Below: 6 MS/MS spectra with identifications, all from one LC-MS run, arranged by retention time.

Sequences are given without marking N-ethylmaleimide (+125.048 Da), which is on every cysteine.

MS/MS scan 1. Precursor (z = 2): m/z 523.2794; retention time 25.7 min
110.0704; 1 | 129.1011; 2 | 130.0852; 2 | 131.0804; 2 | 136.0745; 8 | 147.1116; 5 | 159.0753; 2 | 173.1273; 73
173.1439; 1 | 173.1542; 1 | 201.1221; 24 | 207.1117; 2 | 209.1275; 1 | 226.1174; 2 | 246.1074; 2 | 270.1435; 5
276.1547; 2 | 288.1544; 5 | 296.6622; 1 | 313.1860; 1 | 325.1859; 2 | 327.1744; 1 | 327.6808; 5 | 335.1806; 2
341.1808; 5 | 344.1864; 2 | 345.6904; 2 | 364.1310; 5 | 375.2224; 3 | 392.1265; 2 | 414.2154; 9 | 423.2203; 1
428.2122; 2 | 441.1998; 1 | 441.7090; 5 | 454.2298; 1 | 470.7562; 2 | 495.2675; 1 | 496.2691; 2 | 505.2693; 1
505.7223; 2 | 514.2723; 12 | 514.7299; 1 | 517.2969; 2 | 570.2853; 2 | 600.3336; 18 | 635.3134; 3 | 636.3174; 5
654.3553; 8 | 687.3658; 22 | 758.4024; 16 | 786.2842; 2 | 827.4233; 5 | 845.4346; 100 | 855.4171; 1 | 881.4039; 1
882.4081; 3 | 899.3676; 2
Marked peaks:
mz,ion
147.1116,y1+ +K
276.1547,y2+ +E
375.2224,y3+ +V
600.3336,y5+ +PQ
687.3658,y6+ +S
344.1864,y6++
758.4024,y7+ +A
845.4346,y8+ +S
423.2203,y8++
201.1221,b2+ +SL
288.1544,b3+ +S
129.1011,y1-H2O+
130.0852,y1-NH3+
335.1806,y6-H2O++
827.4233,y8-H2O+
414.2154,y8-H2O++
470.7562,y9-H2O++
270.1435,b3-H2O+
341.1808,b4-H2O+
428.2122,b5-H2O+
173.1273,a2+
514.2723,precursor-H2O++
131.0804,int SA-CO
159.0753,int SA
226.1174,int PQ
246.1074,int SAS
325.1859,int PQV
454.2298,int PQVE
Peptide: SLSASPQVEK
Posterior probability: 0.99
Likely interfering peptide: YCHEQLK, charge 2, m/z 523.24; its peaks: b2+ 392.1265, y4+ 517.2969, y5+ 654.3553, b5+ 786.2842, y6+ 882.4081, b6+ 899.3676

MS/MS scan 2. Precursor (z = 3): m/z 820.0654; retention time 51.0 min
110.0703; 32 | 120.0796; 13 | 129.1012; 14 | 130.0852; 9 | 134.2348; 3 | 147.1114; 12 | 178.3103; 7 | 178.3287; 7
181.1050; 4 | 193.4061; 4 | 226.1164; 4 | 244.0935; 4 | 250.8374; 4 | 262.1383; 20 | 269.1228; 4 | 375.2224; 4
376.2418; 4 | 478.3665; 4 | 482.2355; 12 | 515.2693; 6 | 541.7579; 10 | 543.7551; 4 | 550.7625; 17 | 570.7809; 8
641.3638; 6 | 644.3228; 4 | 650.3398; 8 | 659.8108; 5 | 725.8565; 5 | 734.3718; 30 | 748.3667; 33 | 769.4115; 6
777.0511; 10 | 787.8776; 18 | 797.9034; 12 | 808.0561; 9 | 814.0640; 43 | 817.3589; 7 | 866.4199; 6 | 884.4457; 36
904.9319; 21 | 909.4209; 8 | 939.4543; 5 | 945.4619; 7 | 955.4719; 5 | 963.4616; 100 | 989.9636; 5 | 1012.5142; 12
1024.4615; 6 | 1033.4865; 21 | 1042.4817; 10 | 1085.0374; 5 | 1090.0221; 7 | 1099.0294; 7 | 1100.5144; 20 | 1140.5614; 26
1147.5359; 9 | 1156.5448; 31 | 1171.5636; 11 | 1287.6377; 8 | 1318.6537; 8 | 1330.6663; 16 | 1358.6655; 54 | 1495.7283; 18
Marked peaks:
mz,ion
147.1114,y1+ +K
262.1383,y2+ +D
375.2224,y3+ +L
650.3398,y6+ +STS
866.4199,y8+ +TD
963.4616,y9+ +P
482.2355,y9++
1100.5144,y10+ +H
550.7625,y10++
1171.5636,y11+ +A
1318.6537,y12+ +F
659.8108,y12++
787.8776,y15++ +AGQ
909.4209,y18++ +GAD
777.0511,y22+++
641.3638,b5+
769.4115,b7+ +GA
884.4457,b8+ +D
955.4719,b9+ +A
1012.5142,b10+ +G
1140.5614,b11+ +Q
570.7809,b11++
1287.6377,b12+ +F
644.3228,b12++
1358.6655,b13+ +A
1495.7283,b14+ +H
748.3667,b14++
904.9319,b17++ +PTD
1042.4817,b20++ +STS
1099.0294,b21++ +L
1156.5448,b22++ +D
129.1012,y1-H2O+
130.0852,y1-NH3+
945.4619,y9-H2O+
541.7579,y10-H2O++
269.1228,b2-NH3+
939.4543,b18-H2O++
989.9636,b19-H2O++
1033.4865,b20-H2O++
1090.0221,b21-H2O++
1147.5359,b22-H2O++
1330.6663,a13+
814.0640,precursor-H2O+++
244.0935,int GAD
110.0703,Imm-H
120.0796,Imm-F
Peptide: ERELLGADAGQFAHPTDSTSLDK
Posterior probability: 0.98

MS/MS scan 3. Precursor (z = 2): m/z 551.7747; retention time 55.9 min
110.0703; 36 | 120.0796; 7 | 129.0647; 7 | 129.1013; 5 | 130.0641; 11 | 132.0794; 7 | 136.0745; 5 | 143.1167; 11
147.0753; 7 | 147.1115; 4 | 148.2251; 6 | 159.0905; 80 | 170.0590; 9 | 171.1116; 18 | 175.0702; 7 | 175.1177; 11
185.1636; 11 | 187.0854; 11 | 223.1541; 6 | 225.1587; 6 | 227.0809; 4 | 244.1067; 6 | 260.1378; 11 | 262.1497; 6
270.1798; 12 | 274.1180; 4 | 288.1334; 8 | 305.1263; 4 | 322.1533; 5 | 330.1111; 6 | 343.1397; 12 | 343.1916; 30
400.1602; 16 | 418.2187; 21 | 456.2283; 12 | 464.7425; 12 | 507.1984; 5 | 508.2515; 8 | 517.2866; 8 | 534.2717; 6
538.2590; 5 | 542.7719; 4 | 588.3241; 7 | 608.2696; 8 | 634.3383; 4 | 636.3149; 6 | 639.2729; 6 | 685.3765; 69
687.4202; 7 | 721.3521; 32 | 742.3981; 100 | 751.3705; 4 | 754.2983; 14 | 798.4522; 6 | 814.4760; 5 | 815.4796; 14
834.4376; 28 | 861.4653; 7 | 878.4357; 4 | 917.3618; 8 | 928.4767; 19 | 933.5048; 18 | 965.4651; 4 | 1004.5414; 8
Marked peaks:
mz,ion
175.1177,y1+ +R
418.2187,y3+ +GW
517.2866,y4+ +V
588.3241,y5+ +A
685.3765,y6+ +P
343.1916,y6++
742.3981,y7+ +G
928.4767,y8+ +W
464.7425,y8++
175.0702,b2+ +SS
456.2283,y8-NH3++
343.1397,b3-H2O+
400.1602,b4-H2O+
147.0753,a2+
542.7719,precursor-H2O++
143.1167,int AV-CO
171.1116,int AV
244.1067,int WG
274.1180,int SW
159.0905,Imm-W
Peptide: SSWGPAVGWR
Posterior probability: 0.99

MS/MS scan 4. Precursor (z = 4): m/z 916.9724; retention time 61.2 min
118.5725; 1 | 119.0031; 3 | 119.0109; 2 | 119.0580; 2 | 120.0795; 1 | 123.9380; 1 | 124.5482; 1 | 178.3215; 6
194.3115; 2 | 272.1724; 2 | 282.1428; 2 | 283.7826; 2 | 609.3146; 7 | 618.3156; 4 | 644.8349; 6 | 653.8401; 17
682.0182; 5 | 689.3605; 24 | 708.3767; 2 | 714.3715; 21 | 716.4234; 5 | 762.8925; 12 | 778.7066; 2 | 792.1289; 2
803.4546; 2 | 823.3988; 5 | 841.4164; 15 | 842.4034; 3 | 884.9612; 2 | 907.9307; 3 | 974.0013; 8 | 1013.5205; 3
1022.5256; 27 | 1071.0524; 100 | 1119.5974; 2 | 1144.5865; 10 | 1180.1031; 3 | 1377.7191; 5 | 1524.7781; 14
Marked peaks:
mz,ion
272.1724,y2+ +PR
716.4234,y6+
803.4546,y7+ +S
1119.5974,y11+
974.0013,y20++
1022.5256,y21++ +P
682.0182,y21+++
1071.0524,y22++ +P
714.3715,y22+++
1144.5865,y23++ +F
1180.1031,y24++ +A
841.4164,b9+
618.3156,b13++
653.8401,b14++ +A
1377.7191,b15+ +A
689.3605,b15++
1524.7781,b16+ +F
762.8925,b16++
1013.5205,y21-H2O++
823.3988,b9-H2O+
609.3146,b13-H2O++
644.8349,b14-H2O++
282.1428,int PPS
120.0795,Imm-F
Peptide: RPSGASSPTPPSLAAFPPPSTPTAATTSGTASPPLHPR
Posterior probability: 0.90

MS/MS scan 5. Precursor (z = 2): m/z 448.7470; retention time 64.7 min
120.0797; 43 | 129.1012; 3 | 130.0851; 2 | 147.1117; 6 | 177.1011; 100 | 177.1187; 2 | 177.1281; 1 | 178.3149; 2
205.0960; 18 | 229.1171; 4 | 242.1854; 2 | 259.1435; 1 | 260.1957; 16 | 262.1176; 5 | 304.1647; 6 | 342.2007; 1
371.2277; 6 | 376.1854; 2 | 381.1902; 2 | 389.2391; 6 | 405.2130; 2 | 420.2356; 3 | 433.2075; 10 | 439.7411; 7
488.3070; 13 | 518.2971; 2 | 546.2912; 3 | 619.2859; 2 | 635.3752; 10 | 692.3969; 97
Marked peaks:
mz,ion
147.1117,y1+ +K
260.1957,y2+ +L
389.2391,y3+ +E
488.3070,y4+ +V
635.3752,y5+ +F
692.3969,y6+ +G
420.2356,y7++ +F
205.0960,b2+ +GF
262.1176,b3+ +G
129.1012,y1-H2O+
130.0851,y1-NH3+
242.1854,y2-H2O+
371.2277,y3-H2O+
619.2859,b6-H2O+
177.1011,a2+
439.7411,precursor-H2O++
229.1171,int VE
304.1647,int GFV
342.2007,int VEL
376.1854,int FVE
433.2075,int GFVE
120.0797,Imm-F
Peptide: GFGFVELK
Posterior probability: 0.99

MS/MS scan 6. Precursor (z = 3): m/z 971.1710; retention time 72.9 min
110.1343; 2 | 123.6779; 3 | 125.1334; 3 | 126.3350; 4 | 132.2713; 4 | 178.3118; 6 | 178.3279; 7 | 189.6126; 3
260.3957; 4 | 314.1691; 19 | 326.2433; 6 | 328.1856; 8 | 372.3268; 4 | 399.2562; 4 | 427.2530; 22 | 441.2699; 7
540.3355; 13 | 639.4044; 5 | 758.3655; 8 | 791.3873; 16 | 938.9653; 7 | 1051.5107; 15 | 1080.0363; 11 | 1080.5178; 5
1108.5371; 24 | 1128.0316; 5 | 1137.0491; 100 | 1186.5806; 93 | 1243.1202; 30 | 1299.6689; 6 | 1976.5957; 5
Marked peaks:
mz,ion
938.9653,y17++
1051.5107,y20++ +PGA
1080.0363,y21++ +G
1108.5371,y22++ +G
1137.0491,y23++ +G
1186.5806,y24++ +V
1243.1202,y25++ +I
1299.6689,y26++ +L
314.1691,b3+ +VDV
427.2530,b4+ +L
540.3355,b5+ +I
639.4044,b6+ +V
1128.0316,y23-H2O++
399.2562,a4+
326.2433,int VLI
328.1856,int DVL
441.2699,int DVLI
Peptide: VDVLIVGGGPGAAHTIEGLRDEGYMGSIK
Posterior probability: 0.90

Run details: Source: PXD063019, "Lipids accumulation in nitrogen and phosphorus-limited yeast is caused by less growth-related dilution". The study's record names Yarrowia lipolytica and Rhodotorula toruloides. The sample: strain: IFO0880; material: cells; method: label-free data-dependent acquisition, Orbitrap Fusion Lumos. Digested with trypsin. Fragmented by HCD.